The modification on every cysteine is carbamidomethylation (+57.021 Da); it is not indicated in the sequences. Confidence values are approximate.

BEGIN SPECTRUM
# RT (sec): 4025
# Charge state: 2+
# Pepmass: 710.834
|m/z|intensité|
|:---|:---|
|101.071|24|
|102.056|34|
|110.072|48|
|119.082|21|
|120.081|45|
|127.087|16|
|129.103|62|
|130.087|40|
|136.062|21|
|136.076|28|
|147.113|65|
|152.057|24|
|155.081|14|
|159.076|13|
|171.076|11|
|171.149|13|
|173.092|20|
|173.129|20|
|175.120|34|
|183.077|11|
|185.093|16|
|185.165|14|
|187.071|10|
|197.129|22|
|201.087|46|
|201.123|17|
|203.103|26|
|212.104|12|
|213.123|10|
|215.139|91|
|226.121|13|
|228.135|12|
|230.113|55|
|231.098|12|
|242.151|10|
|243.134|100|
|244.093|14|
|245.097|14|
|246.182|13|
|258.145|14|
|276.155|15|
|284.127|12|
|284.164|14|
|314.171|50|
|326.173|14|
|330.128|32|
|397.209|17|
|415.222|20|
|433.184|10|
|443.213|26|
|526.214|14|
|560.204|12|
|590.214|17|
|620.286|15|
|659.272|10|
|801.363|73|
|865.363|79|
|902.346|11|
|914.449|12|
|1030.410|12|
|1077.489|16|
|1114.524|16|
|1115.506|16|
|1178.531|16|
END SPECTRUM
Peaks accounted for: y1+ +K at 147.113 | y2+ +E at 276.155 | y7+ at 865.363 | y7++ at 433.184 | y10+ +AEI at 1178.531 | b2+ +IE at 243.134 | b3+ +A at 314.171 | b4+ +E at 443.213 | y1-H2O+ at 129.103 | y1-NH3+ at 130.087 | y2-H2O+ at 258.145 | y7-CH4SO+ at 801.363 | y8-CH4SO+ at 914.449 | y10-CH4SO+ at 1114.524 | a2+ at 215.139 | EAE internal at 330.128 | PM(+15.99)ETD internal at 590.214 | imm E at 102.056
Candidate peptides: {"IEAEIPM(+15.99)ETDEK": "probable, 90%", "IEAEIP(+15.99)METDEK": "outside chance, 5%"}
These differ only in where the modification sits.
Formula: C59H97N13O25S | Theoretical neutral mass: 1419.6439 Da | Intensity explained: 47% | Cleavages seen: 6 of 11 | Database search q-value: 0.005 | Protein: CCHC-type domain-containing protein (CELE_F07E5.5, P91223) | Organism: Caenorhabditis elegans | Residues whose order the peaks leave open: I1-E2, P6-D10

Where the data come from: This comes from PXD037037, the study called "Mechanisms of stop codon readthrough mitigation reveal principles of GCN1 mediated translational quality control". The study covers Caenorhabditis elegans and Homo sapiens. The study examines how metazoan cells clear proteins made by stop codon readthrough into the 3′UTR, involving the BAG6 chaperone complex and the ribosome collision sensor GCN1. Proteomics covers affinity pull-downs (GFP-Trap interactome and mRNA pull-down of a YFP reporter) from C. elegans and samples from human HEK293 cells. Proteolytic enzyme: trypsin. Note that the data were acquired on Q Exactive HF with HCD fragmentation.